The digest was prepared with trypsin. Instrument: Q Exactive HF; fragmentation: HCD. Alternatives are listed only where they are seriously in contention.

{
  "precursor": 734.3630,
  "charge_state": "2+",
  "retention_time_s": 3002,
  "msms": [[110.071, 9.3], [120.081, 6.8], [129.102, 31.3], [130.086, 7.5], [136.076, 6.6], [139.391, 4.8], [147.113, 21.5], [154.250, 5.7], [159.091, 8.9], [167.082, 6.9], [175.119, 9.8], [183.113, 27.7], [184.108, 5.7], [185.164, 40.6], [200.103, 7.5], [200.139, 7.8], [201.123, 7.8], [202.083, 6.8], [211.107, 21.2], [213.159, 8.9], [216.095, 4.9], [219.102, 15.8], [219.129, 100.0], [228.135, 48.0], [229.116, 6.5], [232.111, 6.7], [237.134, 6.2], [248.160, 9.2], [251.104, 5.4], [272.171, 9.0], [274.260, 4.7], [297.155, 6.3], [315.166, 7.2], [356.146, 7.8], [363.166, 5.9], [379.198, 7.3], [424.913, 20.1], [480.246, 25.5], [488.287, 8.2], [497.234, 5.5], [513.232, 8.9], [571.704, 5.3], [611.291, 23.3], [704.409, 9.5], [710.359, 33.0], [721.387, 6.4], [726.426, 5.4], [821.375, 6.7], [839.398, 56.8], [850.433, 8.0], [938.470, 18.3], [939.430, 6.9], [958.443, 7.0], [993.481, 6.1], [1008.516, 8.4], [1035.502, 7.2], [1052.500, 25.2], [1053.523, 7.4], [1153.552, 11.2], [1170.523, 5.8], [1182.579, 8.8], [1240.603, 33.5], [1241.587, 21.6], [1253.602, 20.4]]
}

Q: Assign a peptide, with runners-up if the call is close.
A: LNSTNVEVMTMTK (99%)

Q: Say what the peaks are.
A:
y(7): 839.398
b(2): 228.135
y(11): 1240.603
y(6): 710.359
y(1)-H2O: 129.102
y(4): 480.246
y(9): 1052.500
y(5): 611.291
y(1): 147.113
b(2)-NH3: 211.107
y(8): 938.470
y(10): 1153.552
y(2): 248.160
b(5)-NH3: 513.232
a(2): 200.139
int. VE-CO: 201.123
y(1)-NH3: 130.086
y(3): 379.198
b(3): 315.166
y(9)-NH3: 1035.502
int. NS: 202.083
y(7)-H2O: 821.375
int. VE: 229.116
b(3)-H2O: 297.155

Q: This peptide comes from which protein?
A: Proteasome subunit alpha type-5 (Prosalpha5, Q95083), residues 212 to 224.